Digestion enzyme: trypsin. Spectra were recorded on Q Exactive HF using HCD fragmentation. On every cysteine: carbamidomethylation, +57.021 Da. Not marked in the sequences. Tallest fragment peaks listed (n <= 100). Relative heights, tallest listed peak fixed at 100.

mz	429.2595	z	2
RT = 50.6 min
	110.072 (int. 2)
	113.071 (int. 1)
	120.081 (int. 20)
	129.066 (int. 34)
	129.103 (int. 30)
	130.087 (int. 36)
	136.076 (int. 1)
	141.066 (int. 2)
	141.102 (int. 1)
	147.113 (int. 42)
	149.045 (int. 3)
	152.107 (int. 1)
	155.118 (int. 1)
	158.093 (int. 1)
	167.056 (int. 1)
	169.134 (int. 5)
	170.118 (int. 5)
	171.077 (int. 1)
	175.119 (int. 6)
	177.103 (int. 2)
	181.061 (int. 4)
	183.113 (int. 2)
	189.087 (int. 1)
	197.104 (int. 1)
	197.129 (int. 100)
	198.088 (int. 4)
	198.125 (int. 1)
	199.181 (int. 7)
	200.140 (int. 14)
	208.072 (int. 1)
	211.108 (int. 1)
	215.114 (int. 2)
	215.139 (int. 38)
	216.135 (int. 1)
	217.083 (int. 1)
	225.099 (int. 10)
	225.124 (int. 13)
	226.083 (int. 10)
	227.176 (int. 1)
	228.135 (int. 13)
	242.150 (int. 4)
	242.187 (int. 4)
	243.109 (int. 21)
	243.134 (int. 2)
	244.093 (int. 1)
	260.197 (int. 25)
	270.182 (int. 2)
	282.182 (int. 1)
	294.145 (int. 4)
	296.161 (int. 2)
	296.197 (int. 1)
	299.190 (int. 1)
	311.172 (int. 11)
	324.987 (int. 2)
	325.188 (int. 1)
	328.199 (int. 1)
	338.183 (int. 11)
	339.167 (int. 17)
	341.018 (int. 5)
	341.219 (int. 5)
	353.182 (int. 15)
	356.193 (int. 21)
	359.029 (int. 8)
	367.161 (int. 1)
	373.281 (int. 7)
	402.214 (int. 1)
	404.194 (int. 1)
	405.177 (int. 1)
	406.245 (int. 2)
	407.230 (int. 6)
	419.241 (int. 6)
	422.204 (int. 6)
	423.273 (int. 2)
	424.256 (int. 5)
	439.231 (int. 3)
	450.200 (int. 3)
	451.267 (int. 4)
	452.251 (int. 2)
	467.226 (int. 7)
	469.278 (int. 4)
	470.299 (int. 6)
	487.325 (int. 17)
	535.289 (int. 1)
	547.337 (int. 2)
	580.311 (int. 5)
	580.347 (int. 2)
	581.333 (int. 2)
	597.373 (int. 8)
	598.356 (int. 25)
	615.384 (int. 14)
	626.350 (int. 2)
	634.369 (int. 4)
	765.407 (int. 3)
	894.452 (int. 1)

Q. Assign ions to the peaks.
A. 129.103 [y1-H2O], 130.087 [y1-NH3], 147.113 [y1], 215.139 [a2], 225.124 [b2-H2O], 242.187 [y2-H2O], 243.134 [b2], 260.197 [y2], 341.219 [internal NLI], 353.182 [b3-H2O], 356.193 [internal IQN], 373.281 [y3], 467.226 [b4-H2O], 469.278 [internal IQNL], 470.299 [y4-NH3], 487.325 [y4], 580.311 [b5-H2O], 598.356 [y5-NH3], 615.384 [y5]

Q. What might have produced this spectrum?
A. EIQNLIK, probability 99%

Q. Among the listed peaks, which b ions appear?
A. b2.